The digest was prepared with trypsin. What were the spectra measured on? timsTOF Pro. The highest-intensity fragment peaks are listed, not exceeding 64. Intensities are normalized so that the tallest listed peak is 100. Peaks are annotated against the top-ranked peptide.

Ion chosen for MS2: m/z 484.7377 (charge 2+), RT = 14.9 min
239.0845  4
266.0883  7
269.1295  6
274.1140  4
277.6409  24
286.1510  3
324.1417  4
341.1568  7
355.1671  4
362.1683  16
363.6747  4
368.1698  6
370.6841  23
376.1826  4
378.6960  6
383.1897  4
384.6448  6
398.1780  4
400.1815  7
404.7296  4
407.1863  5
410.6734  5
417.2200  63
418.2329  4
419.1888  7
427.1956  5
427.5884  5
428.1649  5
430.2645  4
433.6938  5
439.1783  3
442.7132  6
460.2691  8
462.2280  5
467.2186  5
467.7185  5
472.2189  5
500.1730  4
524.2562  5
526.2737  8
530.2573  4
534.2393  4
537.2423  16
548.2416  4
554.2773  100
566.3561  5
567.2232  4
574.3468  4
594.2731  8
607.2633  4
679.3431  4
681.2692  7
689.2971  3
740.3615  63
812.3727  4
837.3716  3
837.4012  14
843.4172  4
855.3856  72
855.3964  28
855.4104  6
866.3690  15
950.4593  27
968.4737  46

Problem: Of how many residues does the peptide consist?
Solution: 7 residues in total.

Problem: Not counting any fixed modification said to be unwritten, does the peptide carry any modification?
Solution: None.

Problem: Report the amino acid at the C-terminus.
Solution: Arginine, symbol R.

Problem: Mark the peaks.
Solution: 417.2200: y3 | 554.2773: y4 | 277.6409: y4^2 | 740.3615: y5 | 370.6841: y5^2 | 855.3856: y6 | 286.1510: y2-17 | 537.2423: y4-17 | 269.1295: y4-17^2 | 362.1683: y5-17^2 | 837.3716: y6-18 | 419.1888: y6-18^2 | 534.2393: b4-18 | 968.4737: parent

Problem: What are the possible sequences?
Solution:
* LDWHNQR (confidence 98%)

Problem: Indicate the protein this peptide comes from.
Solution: Metallo-beta-lactamase protein (CCNA_00854, A0A0H3C7Z2), residues 489 to 495.

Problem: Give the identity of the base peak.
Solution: It is y4 at m/z 554.2773: the last 4 residues (HNQR), charge 1+.